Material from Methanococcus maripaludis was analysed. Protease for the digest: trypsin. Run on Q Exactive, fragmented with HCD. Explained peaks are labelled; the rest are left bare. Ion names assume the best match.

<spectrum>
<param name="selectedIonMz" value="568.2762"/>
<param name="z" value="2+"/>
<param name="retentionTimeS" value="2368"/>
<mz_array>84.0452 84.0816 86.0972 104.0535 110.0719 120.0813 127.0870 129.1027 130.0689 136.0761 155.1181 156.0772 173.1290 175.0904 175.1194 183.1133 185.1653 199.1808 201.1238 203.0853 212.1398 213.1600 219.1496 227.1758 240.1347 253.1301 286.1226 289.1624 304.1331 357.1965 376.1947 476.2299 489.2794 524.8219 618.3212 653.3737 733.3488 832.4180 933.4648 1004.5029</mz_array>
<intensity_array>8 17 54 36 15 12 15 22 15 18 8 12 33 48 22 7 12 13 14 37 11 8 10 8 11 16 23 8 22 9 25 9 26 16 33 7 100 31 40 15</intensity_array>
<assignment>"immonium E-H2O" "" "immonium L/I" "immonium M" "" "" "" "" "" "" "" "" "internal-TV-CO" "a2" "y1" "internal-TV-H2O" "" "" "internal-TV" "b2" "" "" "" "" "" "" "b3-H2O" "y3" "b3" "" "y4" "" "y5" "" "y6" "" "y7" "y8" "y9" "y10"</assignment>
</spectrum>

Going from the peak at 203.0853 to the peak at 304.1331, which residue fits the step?
A gap of 101.0478 fits threonine (T), residue mass 101.0477.

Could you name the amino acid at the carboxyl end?
Arginine, i.e. R.

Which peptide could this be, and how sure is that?
1. MATVDELSGGR	0.99

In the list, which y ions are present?
y1, y3, y4, y5, y6, y7, y8, y9 and y10.

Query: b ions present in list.
b2 and b3.

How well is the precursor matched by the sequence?
theoretical_mz=568.2742; error=+3.5 ppm.